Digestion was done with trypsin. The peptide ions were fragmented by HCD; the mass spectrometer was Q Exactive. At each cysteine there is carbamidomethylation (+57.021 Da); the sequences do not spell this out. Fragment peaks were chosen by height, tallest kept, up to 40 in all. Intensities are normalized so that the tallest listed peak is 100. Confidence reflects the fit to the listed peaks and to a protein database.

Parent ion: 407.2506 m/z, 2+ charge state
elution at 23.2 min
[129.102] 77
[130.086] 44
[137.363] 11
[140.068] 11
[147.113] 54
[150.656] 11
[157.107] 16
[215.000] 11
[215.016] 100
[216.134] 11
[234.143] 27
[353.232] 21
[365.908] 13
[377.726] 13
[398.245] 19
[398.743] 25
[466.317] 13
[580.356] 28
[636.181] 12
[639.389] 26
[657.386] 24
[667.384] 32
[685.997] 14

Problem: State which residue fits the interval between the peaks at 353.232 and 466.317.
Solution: With a residue mass of 113.084, leucine or isoleucine (L/I) matches the gap of 113.085.

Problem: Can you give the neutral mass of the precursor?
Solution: Applying (m/z − 1.00728) × 2 yields 812.487 Da.

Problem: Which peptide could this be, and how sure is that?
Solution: RPVLGGSK
Probability correct: 99%

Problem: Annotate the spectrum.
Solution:
129.10	y1-18
130.09	y1-17
147.11	y1
216.13	y2-18
234.14	y2
353.23	b3
398.25	precursor-18(2+)
398.74	precursor-17(2+)
466.32	b4
580.36	b6
639.39	y7-18
657.39	y7
667.38	b7